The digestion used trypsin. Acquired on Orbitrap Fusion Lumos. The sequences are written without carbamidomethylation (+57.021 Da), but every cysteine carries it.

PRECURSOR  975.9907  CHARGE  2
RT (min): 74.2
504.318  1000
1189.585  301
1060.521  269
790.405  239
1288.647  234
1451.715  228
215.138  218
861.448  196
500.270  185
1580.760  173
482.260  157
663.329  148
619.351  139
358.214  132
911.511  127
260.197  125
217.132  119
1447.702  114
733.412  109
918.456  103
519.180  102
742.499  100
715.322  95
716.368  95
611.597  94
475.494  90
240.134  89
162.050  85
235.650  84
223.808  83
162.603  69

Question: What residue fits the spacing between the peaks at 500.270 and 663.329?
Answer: Observed 163.059, residue mass 163.063, matched to tyrosine (Y).

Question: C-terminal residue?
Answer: Lysine, i.e. K.

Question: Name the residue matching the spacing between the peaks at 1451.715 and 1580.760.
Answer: The residue mass of glutamate (E) is 129.043, which matches the gap of 129.045.

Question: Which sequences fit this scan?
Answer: EIKEYVEAQAGNDPFLK (0.99)

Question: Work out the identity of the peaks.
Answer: 215.138 a2, 260.197 y2, 358.214 PFL internal, 482.260 b4-H2O, 500.270 b4, 504.318 y4, 619.351 y5, 663.329 b5, 716.368 y6-NH3, 790.405 y7, 861.448 y8, 1189.585 y11, 1288.647 y12, 1451.715 y13, 1580.760 y14